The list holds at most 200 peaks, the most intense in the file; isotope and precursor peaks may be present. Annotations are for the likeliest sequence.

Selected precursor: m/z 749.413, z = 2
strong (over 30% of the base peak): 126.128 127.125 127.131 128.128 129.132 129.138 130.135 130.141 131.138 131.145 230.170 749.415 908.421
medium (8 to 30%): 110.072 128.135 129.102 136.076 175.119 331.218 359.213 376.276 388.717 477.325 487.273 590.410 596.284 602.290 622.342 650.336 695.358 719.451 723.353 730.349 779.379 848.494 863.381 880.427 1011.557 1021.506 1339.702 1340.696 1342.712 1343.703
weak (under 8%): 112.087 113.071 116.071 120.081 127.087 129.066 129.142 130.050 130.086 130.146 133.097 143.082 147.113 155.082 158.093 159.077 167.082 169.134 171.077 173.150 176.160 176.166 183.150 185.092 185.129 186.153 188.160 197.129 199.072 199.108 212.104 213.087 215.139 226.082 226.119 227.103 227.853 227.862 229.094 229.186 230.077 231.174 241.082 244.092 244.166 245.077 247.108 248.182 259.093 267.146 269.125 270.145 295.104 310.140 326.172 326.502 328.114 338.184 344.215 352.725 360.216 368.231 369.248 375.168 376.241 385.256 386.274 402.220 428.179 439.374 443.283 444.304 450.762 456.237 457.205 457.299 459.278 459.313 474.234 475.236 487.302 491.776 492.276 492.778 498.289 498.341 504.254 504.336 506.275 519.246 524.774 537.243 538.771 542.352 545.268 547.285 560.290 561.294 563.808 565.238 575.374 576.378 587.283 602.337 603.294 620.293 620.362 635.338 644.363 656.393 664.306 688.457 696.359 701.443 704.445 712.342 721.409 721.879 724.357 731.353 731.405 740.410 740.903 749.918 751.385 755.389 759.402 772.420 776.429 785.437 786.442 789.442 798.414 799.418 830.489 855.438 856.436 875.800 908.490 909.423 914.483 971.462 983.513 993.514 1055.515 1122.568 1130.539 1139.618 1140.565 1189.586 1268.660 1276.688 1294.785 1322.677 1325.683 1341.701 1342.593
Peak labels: 376.276 y1, 477.325 y2, 590.410 y3, 719.451 y4, 848.494 y5, 1011.557 y6, 1139.618 y7, 359.213 b1, 487.273 b2, 650.336 b3, 779.379 b4, 908.421 b5, 1021.506 b6, 459.313 y2-H2O, 701.443 y4-H2O, 830.489 y5-H2O, 331.218 a1, 459.278 a2, 622.342 a3, 751.385 a4, 880.427 a5, 993.514 a6, 740.410 p-H2O(2+), 740.903 p-NH3(2+), 749.415 p(2+), 136.076 Imm-Y, 230.170 cleaved tag, 126.128 reporter, 127.125 reporter, 127.131 reporter, 128.128 reporter, 128.135 reporter, 129.132 reporter, 129.138 reporter, 129.142 reporter, 130.135 reporter, 130.141 reporter, 130.146 reporter, 131.138 reporter, 131.145 reporter, 231.174 cleaved tag iso1, 360.216 b1 iso1, 749.918 p(2+) iso1, 909.423 b5 iso1
Best hit: [+229.1629]-EQYEEITK[+229.1629] (very high, 99%)
Molecular formula: C61[13C]8H110N12[15N]2O22
Calculated mass: 1496.8128 Da
Intensity explained: 65%
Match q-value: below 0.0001
Protein: Eukaryotic translation initiation factor 2 subunit 3 (eIF2gamma, Q24208)
Organism: Drosophila melanogaster

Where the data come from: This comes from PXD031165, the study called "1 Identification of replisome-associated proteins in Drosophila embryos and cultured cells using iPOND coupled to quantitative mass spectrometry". The sample was obtained from Drosophila melanogaster. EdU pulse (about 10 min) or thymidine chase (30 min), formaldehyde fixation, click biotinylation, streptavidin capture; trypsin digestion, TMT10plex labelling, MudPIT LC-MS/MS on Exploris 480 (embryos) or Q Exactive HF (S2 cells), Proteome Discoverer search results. Sample conditions: extract: iPOND streptavidin pull-down of EdU-labelled nascent chromatin; multiplexed conditions: EdU pulse and thymidine chase replicates. Digestion protease: trypsin. The data were collected using HCD fragmentation.